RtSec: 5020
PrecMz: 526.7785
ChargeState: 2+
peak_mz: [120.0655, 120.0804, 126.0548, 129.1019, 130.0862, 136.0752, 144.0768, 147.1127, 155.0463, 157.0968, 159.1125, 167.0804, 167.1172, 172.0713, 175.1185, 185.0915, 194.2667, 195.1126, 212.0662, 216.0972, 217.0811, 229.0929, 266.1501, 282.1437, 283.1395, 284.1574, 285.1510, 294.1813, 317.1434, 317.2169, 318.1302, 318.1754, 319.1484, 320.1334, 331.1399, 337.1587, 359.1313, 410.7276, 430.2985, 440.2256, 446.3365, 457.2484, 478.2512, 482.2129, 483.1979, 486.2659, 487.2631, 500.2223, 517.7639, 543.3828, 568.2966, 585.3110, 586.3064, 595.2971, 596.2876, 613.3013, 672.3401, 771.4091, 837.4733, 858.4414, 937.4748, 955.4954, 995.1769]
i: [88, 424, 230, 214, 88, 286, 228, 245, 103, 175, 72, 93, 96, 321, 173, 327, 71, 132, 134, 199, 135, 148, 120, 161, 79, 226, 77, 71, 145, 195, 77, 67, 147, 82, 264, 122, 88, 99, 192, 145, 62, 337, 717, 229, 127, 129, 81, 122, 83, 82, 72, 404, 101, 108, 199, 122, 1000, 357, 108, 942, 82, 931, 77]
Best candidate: PPSVSGAPGQR
Probability: 99%
Runners-up: -
Modified residues: none; Formula: C44H73N15O15; Theoretical neutral mass: 1051.5411 Da; Mass error: +1.3 ppm; Precursor neutral mass: 1051.542 Da; Order not shown by the fragments: G6-A7, P8-Q10
What each peak is: {"672.3401": "y7", "858.4414": "y9", "955.4954": "y10", "478.2512": "y10²⁺", "585.3110": "y6", "771.4091": "y8", "457.2484": "y4", "185.0915": "internal PS", "284.1574": "internal PSV", "216.0972": "internal SGA", "157.0968": "internal PS-CO", "175.1185": "y1", "282.1437": "b3", "440.2256": "y4-NH3", "195.1126": "b2", "266.1501": "internal PSV-H2O", "167.1172": "a2", "167.0804": "internal PS-H2O", "937.4748": "y10-H2O", "283.1395": "internal PGQ"}

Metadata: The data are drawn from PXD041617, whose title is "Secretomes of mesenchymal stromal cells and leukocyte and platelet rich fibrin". Sample: Homo sapiens. Sample details: material: L-PRF conditioned medium; extract: conditioned medium, 3 kDa ultrafiltration. Proteolysis was carried out with trypsin. Instrument = LTQ Orbitrap Elite; fragmentation = HCD.